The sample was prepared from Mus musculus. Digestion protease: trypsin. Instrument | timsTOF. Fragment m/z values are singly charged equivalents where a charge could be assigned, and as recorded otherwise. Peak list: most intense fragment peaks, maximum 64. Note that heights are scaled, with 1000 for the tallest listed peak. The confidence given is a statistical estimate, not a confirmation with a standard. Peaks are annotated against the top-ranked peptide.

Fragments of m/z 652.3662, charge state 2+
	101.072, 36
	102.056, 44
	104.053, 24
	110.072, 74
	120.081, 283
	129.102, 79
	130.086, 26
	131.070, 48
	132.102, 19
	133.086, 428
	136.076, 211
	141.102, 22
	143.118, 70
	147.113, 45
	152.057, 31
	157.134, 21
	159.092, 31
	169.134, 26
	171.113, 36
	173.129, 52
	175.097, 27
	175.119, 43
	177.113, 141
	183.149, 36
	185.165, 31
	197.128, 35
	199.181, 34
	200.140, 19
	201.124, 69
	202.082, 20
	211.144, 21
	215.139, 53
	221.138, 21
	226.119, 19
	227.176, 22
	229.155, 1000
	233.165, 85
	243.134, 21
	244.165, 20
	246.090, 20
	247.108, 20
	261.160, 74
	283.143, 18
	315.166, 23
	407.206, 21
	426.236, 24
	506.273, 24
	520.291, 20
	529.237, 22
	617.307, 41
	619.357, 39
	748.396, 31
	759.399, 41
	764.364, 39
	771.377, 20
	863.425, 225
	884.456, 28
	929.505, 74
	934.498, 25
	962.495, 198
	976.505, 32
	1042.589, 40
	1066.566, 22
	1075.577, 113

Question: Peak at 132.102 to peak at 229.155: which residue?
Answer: The two peaks differ by 97.053; this matches proline (P), residue mass 97.053.

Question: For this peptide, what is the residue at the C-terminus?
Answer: L/I, leucine or isoleucine.

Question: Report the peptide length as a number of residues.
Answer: 12 residues.

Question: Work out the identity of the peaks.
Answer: 132.102 y1 | 229.155 y2 | 197.128 b2 | 506.273 b5 | 619.357 b6 | 748.396 b7 | 863.425 b8 | 962.495 b9 | 1075.577 b10 | 211.144 y2-H2O | 169.134 a2 | 934.498 a9 | 407.206 internal-PTAH | 520.291 internal-PTAHL | 102.056 imm E | 110.072 imm H

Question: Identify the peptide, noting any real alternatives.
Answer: VPTAHLEDVLPL
How sure: confident, 99%
Lower-ranked matches: none

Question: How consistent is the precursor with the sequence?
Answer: Taking 652.3665 as the calculated m/z, the error equals -0.4 ppm.

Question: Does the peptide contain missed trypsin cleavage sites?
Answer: The peptide contains none.